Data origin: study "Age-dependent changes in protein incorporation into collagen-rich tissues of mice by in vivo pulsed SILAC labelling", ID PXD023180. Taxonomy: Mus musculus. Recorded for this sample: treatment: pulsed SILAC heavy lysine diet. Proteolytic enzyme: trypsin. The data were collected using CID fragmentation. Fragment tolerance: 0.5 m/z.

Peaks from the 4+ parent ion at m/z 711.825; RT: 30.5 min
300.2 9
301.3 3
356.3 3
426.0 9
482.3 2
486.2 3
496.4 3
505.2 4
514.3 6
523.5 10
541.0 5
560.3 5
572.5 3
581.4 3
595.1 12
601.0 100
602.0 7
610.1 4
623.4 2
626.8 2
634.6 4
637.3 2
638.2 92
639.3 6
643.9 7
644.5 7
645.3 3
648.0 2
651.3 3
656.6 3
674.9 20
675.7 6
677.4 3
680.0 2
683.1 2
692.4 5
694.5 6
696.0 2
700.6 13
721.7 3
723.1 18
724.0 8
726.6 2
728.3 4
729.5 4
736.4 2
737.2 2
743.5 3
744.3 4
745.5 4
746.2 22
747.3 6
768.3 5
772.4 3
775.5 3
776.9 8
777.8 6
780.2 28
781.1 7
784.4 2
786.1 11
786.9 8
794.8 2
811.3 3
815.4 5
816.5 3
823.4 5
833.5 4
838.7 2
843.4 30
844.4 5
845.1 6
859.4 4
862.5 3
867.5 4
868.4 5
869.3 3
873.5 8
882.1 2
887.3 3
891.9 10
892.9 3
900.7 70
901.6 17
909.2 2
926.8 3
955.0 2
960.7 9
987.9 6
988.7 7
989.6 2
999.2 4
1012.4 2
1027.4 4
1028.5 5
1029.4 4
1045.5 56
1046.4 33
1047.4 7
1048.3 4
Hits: {"GEDGKDGSP[Oxidation]GEP[Oxidation]GANGLP[Oxidation]GAAGERGPSGFR": "40%"}
Peak annotations: 601.0 y19(3+); 900.7 y19(2+); 1045.5 b11; 1046.4 b11 M+1; 780.2 y16(2+); 746.2 b8; 723.1 y15(2+); 700.6 y22(3+) or b15(2+); 786.1 b17(2+); 523.5 b11(2+); 747.3 b8 M+1; 859.4 b9